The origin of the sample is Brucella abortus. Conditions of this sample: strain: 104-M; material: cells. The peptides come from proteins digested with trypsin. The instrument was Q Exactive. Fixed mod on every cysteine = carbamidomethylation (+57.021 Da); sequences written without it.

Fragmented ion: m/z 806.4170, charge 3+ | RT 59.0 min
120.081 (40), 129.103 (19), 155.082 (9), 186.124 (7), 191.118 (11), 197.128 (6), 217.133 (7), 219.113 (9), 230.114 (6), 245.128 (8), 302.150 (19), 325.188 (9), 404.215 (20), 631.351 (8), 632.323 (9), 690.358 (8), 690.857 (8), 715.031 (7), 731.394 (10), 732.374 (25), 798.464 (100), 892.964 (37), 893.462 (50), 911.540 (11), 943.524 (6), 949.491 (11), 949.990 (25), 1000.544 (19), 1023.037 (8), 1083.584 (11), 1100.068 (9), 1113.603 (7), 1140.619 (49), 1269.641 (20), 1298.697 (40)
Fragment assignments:
404.215 y4
632.323 y6
731.394 y7
1298.697 y13
892.964 y18++
949.491 y19++
1023.037 y20++
1100.068 y22++
219.113 b2
690.358 b7
893.462 b18++
129.103 y1-H2O
191.118 a2
155.082 internal GP
186.124 internal GK
217.133 internal PF-CO
245.128 internal PF
302.150 internal GPF
120.081 imm(F)
949.990 y19++ isotope
Rank 1: FAGPFLGEDGKPNGSLVVVEAADK [90%]
Molecular formula: C109H169N27O35 | Calculated monoisotopic mass: 2416.2274 Da | Precursor error: +0.7 ppm | Share of listed intensity explained: 55% | Bonds covered: 9 of 23 | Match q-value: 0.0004 | From protein: YCII-related domain-containing protein (BruAb1_1867, Q57B05) | Measured neutral mass: 2416.229 Da | Order not fixed by the main ion series: F1-A2, G3-P4, E8-K11, P12-V17, V19-E20, A21-K24